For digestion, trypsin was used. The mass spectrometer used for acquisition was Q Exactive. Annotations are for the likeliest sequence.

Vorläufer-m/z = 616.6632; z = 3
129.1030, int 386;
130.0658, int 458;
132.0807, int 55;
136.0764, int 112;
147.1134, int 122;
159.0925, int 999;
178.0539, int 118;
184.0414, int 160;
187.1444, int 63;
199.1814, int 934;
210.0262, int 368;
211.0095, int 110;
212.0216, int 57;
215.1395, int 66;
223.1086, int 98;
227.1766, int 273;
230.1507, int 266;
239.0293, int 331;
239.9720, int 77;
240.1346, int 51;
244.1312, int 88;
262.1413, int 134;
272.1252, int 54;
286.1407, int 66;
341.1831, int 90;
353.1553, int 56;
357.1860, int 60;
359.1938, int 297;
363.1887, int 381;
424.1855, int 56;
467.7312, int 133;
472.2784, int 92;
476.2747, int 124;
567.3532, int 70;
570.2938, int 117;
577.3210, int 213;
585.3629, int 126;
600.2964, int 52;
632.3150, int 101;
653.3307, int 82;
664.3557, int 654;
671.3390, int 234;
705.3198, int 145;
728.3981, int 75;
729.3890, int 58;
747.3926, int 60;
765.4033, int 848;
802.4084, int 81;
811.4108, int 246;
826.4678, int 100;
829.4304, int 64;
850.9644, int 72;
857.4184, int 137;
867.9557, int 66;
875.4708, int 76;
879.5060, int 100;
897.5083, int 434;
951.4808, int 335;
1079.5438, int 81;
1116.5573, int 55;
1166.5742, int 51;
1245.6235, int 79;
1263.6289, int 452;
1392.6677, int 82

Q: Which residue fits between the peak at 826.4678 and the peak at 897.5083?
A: The spacing of 71.0405 matches alanine (A), whose residue mass is 71.0371.

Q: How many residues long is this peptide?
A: Number of residues: 17.

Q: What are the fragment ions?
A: y1 +K 147.1134 | y2 +D 262.1413 | y3 +T 363.1887 | y4 +I 476.2747 | y5 +T 577.3210 | y6 +S 664.3557 | y7 +T 765.4033 | y8 +W 951.4808 | y10 +GA 1079.5438 | y11 +S 1166.5742 | y12 +P 1263.6289 | y12^2 632.3150 | y13 +E 1392.6677 | y15^2 +TK 811.4108 | y16^2 +I 867.9557 | b2 +II 227.1766 | b5 +TKE 585.3629 | b8 +PSG 826.4678 | b9 +A 897.5083 | y1-H2O 129.1030 | y2-H2O 244.1312 | y7-H2O 747.3926 | y8-NH3^2 467.7312 | y12-H2O 1245.6235 | y15-H2O^2 802.4084 | b5-H2O 567.3532 | b9-H2O 879.5060 | a2 199.1814 | IT-CO internal 187.1444 | IT internal 215.1395 | TK internal 230.1507 | TKE-H2O internal 341.1831 | TKE internal 359.1938 | ITKE internal 472.2784 | immonium W 159.0925

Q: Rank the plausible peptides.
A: IITKEPSGAWTSTITDK (high)